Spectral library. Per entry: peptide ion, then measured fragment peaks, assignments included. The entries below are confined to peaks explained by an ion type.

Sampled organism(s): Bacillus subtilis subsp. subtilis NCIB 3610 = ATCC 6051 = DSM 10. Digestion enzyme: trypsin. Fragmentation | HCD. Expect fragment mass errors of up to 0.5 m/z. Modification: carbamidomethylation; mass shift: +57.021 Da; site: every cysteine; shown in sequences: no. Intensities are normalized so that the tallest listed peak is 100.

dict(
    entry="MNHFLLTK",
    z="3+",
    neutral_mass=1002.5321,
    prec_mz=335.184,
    data=[(248.19, 100, "y2"), (361.22, 50, "y3"), (379.97, 38, "y6 2+"), (383.09, 44, "b3"), (436.91, 24, "y7 2+"), (474.35, 30, "y4"), (475.28, 9, "y4 iso1"), (621.38, 27, "y5"), (622.35, 14, "y5 iso1")]
)
Confidence: 99%

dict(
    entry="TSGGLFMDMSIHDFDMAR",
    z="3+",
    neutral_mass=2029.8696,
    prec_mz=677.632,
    data=[(246.13, 21, "y2"), (303.17, 29, "b4"), (377.18, 65, "y3"), (378.17, 23, "y3 iso1"), (388.17, 23, "a5"), (546.23, 52, "y9 2+"), (577.16, 38, "y14 3+"), (612.08, 47, "y10 2+"), (639.20, 45, "y5"), (660.27, 29, "y11-H2O 2+"), (669.30, 34, "y11 2+"), (754.25, 68, "y6"), (755.45, 33, "y6 iso1"), (808.82, 100, "y13 2+"), (891.30, 92, "y7"), (892.24, 53, "y7 iso1"), (922.05, 34, "y16 2+"), (1004.43, 32, "y8"), (1005.50, 25, "y8 iso1"), (1091.43, 37, "y9")]
)
Confidence: 99%

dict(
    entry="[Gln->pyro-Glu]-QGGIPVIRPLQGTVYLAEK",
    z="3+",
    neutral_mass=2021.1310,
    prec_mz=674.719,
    data=[(258.17, 5, "y2-H2O"), (276.14, 6, "y2"), (311.18, 30, "a4"), (339.08, 5, "b4"), (347.20, 8, "y3"), (562.11, 36, "y15 3+"), (687.98, 7, "y12 2+"), (744.52, 30, "y13 2+"), (794.06, 14, "y14 2+"), (842.76, 100, "y15 2+")]
)
Confidence: 99%

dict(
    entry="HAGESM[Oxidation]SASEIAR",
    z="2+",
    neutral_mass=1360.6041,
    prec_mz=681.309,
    data=[(209.06, 100, "b2"), (246.17, 4, "y2"), (248.11, 5, "b3-H2O"), (266.03, 9, "b3"), (359.08, 6, "y3"), (395.20, 7, "b4"), (575.14, 6, "y5"), (673.28, 15, "precursor-NH3 2+"), (1153.45, 6, "y11")]
)
Confidence: 99%

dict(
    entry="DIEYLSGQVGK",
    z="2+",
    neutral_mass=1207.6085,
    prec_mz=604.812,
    data=[(201.12, 100, "a2"), (204.14, 13, "y2"), (229.18, 34, "b2"), (303.19, 16, "y3"), (330.27, 3, "a3"), (340.12, 3, "b3-H2O"), (358.06, 28, "b3"), (359.09, 4, "b3 iso1"), (414.18, 3, "y4-NH3"), (431.24, 3, "y4"), (488.20, 18, "y5"), (489.15, 3, "y5 iso1"), (493.22, 3, "a4"), (521.25, 7, "b4"), (522.27, 3, "b4 iso1"), (575.29, 46, "y6"), (576.46, 6, "y6 iso1"), (688.35, 28, "y7"), (689.34, 6, "y7 iso1"), (851.32, 24, "y8"), (852.29, 9, "y8 iso1"), (963.42, 13, "y9-NH3"), (964.46, 5, "y9-NH3 iso1"), (980.40, 17, "y9"), (981.38, 12, "y9 iso1"), (1062.48, 3, "b10")]
)
Confidence: 99%